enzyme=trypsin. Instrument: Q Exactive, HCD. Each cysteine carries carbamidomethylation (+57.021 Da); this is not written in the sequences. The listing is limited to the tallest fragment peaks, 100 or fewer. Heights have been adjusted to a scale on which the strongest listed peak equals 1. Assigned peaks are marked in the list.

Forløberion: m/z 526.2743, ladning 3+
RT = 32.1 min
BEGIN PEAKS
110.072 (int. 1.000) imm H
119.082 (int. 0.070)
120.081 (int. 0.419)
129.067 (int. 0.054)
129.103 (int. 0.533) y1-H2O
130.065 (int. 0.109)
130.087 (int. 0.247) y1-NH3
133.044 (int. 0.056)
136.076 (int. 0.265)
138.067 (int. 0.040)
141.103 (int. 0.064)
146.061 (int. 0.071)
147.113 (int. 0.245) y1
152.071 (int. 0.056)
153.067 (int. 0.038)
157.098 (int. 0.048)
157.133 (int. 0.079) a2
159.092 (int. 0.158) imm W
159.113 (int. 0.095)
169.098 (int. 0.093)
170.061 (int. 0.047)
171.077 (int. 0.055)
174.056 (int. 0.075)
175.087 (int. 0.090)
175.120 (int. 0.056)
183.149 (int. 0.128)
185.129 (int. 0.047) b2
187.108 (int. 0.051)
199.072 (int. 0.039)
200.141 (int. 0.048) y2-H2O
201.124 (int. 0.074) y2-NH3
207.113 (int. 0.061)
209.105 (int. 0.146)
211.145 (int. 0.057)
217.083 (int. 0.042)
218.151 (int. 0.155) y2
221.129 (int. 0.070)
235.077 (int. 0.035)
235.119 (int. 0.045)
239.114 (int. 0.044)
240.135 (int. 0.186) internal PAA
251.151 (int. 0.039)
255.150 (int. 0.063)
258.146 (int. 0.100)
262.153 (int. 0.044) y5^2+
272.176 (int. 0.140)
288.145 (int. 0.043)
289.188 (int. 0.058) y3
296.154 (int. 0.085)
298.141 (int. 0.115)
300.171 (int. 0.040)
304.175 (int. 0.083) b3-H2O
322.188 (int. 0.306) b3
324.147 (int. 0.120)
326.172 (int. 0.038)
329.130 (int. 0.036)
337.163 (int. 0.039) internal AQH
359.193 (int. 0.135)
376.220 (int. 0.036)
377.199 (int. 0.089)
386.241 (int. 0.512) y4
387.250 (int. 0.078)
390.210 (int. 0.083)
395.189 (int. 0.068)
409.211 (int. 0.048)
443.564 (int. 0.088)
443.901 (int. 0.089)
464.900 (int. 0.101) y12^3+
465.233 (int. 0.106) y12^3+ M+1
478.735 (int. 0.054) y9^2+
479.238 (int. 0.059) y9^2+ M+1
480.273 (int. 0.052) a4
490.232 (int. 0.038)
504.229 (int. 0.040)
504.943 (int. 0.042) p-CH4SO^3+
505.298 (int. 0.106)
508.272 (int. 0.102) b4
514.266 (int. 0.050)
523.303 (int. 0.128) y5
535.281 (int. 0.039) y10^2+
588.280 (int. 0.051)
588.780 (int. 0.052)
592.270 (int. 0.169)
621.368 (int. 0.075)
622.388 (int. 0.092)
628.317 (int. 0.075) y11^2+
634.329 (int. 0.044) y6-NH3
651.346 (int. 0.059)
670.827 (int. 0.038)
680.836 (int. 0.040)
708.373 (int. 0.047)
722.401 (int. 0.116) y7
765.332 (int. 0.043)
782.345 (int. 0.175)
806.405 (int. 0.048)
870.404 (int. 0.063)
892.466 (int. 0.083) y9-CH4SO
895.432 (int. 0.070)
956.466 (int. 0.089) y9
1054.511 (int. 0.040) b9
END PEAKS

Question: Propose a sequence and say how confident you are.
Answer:
- LAHWLSM(ox)AQHPAAK (99%)